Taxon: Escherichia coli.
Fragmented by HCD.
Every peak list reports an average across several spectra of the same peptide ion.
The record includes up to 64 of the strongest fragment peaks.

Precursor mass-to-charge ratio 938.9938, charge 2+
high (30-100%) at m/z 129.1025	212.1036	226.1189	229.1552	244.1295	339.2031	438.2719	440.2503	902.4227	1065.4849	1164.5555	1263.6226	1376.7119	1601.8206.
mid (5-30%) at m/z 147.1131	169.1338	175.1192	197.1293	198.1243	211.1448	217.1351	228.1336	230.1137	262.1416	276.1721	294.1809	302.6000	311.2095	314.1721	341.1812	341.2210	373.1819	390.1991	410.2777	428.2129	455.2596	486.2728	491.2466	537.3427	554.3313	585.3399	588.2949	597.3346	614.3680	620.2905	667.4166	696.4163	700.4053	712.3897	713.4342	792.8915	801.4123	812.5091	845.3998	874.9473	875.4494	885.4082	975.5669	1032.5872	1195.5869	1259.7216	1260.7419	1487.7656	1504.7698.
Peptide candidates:
1. KFPQIVVYGPQETQDK, 0.99
Chemical formula: C86H133N21O26; Monoisotopic mass: 1875.9731 Da; Share of listed intensity explained: 77%; Organism: Escherichia coli; Residues whose order the peaks leave open: P10-Q11
Ions assigned: y1-H2O = 129.10, y1 = 147.11, internal PQ-CO = 198.12, internal TQ-H2O = 212.10, internal PQ = 226.12, internal TQ = 230.11, y2-H2O = 244.13, y2 = 262.14, b2 = 276.17, internal PQI = 339.20, internal QIV = 341.22, internal FPQ = 373.18, y3 = 390.20, internal PQIV = 438.27, internal FPQI = 486.27, y4 = 491.25, internal PQIVV = 537.34, b5-NH3 = 597.33, b5 = 614.37, y5 = 620.29, b6-NH3 = 696.42, internal PQIVVY = 700.41, b6 = 713.43, y14²⁺ = 801.41, b7 = 812.51, y7 = 845.40, y15²⁺ = 874.95, y15²⁺+i = 875.45, y8 = 902.42, b8 = 975.57, b9 = 1032.59, y9 = 1065.48, y10 = 1164.56, y11 = 1263.62, y12 = 1376.71, y13 = 1504.77, y14 = 1601.82